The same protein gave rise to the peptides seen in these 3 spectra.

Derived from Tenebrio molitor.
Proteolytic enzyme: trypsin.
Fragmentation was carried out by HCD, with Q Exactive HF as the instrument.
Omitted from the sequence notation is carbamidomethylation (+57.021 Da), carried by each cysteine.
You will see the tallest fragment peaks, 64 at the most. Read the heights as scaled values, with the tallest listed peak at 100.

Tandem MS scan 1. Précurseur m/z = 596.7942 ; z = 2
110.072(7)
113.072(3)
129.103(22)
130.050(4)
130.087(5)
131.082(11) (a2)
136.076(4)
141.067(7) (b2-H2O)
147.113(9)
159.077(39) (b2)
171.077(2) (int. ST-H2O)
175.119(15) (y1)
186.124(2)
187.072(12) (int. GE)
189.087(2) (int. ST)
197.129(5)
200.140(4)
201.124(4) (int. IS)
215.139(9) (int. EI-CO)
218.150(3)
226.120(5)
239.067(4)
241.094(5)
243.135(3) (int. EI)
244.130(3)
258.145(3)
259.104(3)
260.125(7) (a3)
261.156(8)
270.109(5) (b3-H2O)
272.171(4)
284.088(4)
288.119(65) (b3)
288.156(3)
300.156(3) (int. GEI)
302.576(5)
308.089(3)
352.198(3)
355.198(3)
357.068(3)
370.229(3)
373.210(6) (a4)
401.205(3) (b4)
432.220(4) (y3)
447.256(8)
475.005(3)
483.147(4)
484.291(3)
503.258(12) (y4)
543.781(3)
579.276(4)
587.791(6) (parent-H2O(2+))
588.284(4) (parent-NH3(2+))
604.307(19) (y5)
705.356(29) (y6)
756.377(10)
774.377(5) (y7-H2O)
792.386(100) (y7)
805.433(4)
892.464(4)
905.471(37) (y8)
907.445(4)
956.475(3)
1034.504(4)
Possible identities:
* TGEISTTAQER 0.99

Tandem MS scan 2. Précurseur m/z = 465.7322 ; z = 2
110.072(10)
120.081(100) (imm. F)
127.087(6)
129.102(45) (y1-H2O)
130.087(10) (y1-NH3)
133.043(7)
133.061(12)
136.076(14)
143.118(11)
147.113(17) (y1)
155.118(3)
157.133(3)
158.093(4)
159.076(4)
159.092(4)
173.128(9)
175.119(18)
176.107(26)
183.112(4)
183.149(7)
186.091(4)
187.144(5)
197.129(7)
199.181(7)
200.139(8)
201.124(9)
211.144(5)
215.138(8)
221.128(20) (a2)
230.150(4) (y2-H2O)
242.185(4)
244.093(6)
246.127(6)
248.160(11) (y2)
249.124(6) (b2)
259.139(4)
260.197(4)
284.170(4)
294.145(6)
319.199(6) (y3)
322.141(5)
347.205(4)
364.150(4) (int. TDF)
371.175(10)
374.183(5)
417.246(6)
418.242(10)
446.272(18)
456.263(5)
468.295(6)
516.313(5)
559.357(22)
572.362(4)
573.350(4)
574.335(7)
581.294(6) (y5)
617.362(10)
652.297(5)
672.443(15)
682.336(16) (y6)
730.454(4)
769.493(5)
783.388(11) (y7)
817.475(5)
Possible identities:
* FTTDFATK 0.99

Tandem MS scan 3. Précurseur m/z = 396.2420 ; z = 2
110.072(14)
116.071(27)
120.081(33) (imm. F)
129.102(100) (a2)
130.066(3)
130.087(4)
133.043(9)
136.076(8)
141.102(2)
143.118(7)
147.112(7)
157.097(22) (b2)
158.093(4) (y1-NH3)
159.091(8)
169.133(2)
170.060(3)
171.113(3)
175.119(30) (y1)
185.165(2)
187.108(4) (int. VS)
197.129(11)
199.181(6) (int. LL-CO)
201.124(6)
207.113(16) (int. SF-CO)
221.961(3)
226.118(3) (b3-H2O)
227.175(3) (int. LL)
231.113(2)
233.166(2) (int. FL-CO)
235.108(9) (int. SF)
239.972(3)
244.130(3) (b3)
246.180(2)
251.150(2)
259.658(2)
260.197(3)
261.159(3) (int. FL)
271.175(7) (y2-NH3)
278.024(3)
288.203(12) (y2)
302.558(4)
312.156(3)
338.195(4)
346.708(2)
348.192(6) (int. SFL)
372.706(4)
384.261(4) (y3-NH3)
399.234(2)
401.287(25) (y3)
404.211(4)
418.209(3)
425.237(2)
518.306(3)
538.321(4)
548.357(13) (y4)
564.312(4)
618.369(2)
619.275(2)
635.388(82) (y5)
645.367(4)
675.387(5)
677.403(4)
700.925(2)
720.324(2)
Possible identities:
* GVSFLLR 0.99

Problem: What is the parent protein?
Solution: Alpha-mannosidase (GEV33_008853, A0A8J6L9T2).

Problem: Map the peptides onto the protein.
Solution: FTTDFATK (711-718), TGEISTTAQER (835-845), GVSFLLR (994-1000).

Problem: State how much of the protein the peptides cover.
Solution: That is 26 of 1089 residues, so 2%.